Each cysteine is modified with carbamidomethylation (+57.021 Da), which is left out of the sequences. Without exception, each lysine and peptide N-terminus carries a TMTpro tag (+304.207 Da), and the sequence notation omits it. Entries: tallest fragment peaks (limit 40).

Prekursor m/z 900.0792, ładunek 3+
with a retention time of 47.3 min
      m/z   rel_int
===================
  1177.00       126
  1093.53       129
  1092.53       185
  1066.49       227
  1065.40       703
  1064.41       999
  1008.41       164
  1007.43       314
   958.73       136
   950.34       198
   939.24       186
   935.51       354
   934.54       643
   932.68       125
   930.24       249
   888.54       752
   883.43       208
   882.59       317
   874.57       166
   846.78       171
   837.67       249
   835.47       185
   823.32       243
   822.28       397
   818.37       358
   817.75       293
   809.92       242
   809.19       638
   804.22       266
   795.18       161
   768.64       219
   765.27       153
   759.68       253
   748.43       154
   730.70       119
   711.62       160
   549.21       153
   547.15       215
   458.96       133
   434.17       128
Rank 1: GGGAGGSSVGTGGGGTGGVGGGAGSEDSGDR
P(correct): 90%
Other contenders: none found
Theoretical neutral mass: 2697.2147 Da | Mass error: +0.4 ppm | Matched intensity: 62% | Cleavages seen: 14 of 30 | Precursor neutral mass: 2697.216 Da | Order not fixed by the main ion series: G1-S7, G10-T11, G12-T16, G22-A23, S25-E26, G29-R31
Peak labels: y4 = 434.17 | y5 +D = 549.21 | y7 +SE = 765.27 | y8 +G = 822.28 | y10 +GA = 950.34 | y11 +G = 1007.43 | y12 +G = 1064.41 | y22++ = 882.59 | y23++ +V = 932.68 | b7 = 748.43 | b8 +S = 835.47 | b9 +V = 934.54 | b11 +GT = 1092.53 | b16++ = 711.62 | b18++ +GG = 768.64 | b19++ +V = 818.37 | b23++ = 939.24 | b28++ = 1177.00 | y20++ or y8-H2O = 804.22 | y8 iso1 = 823.32 | b9 iso1 = 935.51 | y11 iso1 = 1008.41 | y12 iso1 = 1065.40 | b11 iso1 = 1093.53

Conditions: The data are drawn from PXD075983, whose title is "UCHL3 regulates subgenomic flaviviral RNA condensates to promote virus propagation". The material is from Homo sapiens. The sample: strain: HEK293; material: streptavidin pulldown of cell lysate; extract: biotinylated proteins (BASU proximity labelling, streptavidin enrichment); mixed conditions: ZIKV sfRNA-BoxB or control RNA motif, Zika virus or mock infection. Proteins were proteolysed with trypsin. Mass spectrometer: Q Exactive HF. Fragmentation method: CID. Low-resolution MS/MS; allow 0.5 m/z on fragment masses.